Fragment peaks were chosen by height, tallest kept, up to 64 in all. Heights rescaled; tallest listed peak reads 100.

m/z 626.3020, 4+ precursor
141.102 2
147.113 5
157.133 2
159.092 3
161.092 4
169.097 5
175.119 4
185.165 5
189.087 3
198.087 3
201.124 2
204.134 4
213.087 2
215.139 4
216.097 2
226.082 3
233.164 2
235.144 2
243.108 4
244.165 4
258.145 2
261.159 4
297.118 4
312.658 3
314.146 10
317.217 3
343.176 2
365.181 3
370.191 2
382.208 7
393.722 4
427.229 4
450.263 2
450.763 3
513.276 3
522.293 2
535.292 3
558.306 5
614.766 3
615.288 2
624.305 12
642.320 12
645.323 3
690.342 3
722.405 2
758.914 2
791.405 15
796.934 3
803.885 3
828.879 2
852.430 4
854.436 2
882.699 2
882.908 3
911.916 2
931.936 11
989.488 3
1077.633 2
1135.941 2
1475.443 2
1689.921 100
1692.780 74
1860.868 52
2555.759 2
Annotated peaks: y1+ (147.113), y2+ (204.134), y3+ (317.217), y5+ (535.292), y8+ (852.430), y9+ (989.488), y16+ (1692.780), y18+ (1860.868), b2+ (243.108), b3+ (314.146), b4+ (427.229), b6+ (642.320), b2-NH3+ (226.082), b3-NH3+ (297.118), b6-H2O+ (624.305), internal PA-CO (141.102), internal ST-CO (161.092), internal PA (169.097), internal ST (189.087), internal SQ-H2O (198.087), internal IS (201.124), internal SQ (216.097)
Top hit: QNAISQPASGSTFSHHSMVSMLGK
Probability: 90%
Mass error: -0.1 ppm | Intensity explained: 48% | Bond coverage: 11 of 23 | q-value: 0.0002 | Stretches of unproven order: Q1-N2, S5-Q6, P7-A8, S9-H15, S17-V19, S20-M21

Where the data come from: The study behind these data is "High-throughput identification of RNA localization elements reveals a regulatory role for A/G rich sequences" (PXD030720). The biological material was derived from Mus musculus. The sample: material: RNA pull-down eluate from differentiated neuronal cell lysate; extract: desthiobiotinylated RNA affinity purification. Digestion enzyme: trypsin. Instrument for these spectra: Q Exactive HF. Processing: isotope clusters collapsed and converted to charge 1; other peaks left as measured.